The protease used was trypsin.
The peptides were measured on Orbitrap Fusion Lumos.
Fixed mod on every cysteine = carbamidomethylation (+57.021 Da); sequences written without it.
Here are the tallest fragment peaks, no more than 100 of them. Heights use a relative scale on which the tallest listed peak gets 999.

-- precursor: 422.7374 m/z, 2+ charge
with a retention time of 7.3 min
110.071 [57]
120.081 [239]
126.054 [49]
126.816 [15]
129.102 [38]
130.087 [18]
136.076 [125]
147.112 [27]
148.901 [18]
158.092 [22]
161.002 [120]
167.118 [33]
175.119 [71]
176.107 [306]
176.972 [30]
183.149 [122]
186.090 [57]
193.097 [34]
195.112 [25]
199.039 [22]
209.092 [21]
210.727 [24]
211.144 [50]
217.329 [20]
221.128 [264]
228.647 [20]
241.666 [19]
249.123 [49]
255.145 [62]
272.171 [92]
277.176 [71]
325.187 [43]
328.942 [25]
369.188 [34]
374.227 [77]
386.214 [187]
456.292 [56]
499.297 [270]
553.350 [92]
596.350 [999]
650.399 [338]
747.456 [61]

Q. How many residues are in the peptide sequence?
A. Number of residues: 7.

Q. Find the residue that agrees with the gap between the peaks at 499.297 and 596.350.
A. It works out to 97.053, which fits proline (P) (residue mass 97.053).

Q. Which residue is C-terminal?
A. Arginine, R.

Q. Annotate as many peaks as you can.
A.
y1 175.119
y2 272.171
y3 386.214
y4 499.297
y5 596.350
b2 249.123
y1-NH3 158.092
y2-NH3 255.145
y3-NH3 369.188
a2 221.128
int. PL-CO 183.149
int. PL 211.144
int. PLN 325.187
Imm-F 120.081

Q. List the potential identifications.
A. FTPLNPR (98%)

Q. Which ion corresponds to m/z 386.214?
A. That peak, m/z 386.214, is y3: the last 3 residues (NPR), charge 1+.